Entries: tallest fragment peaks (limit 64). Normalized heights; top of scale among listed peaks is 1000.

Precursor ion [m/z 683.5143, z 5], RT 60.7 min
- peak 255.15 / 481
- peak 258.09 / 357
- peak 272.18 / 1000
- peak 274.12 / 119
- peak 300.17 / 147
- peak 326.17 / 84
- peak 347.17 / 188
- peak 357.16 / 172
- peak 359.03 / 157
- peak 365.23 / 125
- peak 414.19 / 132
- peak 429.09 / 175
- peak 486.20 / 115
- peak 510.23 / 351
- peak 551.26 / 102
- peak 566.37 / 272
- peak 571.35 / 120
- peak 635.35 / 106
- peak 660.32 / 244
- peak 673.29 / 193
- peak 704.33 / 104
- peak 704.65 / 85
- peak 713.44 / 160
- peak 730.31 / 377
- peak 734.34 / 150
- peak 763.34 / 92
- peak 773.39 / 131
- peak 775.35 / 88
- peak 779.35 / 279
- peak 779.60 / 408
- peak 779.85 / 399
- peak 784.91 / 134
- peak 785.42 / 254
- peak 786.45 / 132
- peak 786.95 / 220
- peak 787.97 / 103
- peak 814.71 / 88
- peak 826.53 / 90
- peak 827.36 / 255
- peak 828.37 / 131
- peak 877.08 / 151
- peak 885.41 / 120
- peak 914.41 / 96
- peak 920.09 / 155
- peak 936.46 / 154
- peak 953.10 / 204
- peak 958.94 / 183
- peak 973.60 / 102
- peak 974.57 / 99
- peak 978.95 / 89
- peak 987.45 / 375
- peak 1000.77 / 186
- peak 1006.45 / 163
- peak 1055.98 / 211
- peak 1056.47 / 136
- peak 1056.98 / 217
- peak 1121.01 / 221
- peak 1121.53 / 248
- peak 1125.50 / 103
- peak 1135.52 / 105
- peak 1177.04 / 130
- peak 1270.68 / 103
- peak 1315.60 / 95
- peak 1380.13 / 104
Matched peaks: 347.17 [y3]; 510.23 [y4]; 673.29 [y5]; 730.31 [y6]; 827.36 [y7]; 414.19 [y7++]; 914.41 [y8]; 885.41 [y15++]; 958.94 [y16++]; 987.45 [y17++]; 1055.98 [y18++]; 704.33 [y18+++]; 1177.04 [y20++]; 877.08 [y22+++]; 920.09 [y23+++]; 953.10 [y24+++]; 1006.45 [y25+++]; 300.17 [b2]; 978.95 [y17-NH3++]; 272.18 [a2]; 357.16 [internal PC(cam)V]; 486.20 [internal PC(cam)VE]
Proposed sequence: WIPC(cam)VEFELEHGFVYREHGNSPGYYDGR [0.99]
PTMs: carbamidomethylation on C4; Monoisotopic mass: 3412.5360 Da; Precursor mass error: -0.3 ppm; Explained intensity: 41%; Backbone bonds with an ion: 16 of 27; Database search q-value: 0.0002; Species: Arabidopsis thaliana; Order taken from the database: W1-I2, F7-E8, L9-E10, V14-N20, D26-R28

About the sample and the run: The sample under study is from Arabidopsis thaliana. Immunoprecipitation-mass spectrometry was used to find proteins that interact with coilin in Arabidopsis. Transgenic seedlings expressing epitope-tagged coilin (coilin-FLAG, FLAG-coilin or coilin-mRed) were used as bait, with anti-FLAG or RFP-trap pull-downs. Recorded for this sample: strain: Col-0; material: seedlings; time: 2 weeks old. The digesting enzyme was trypsin. Peptides were fragmented with HCD and the spectra were recorded on Q Exactive.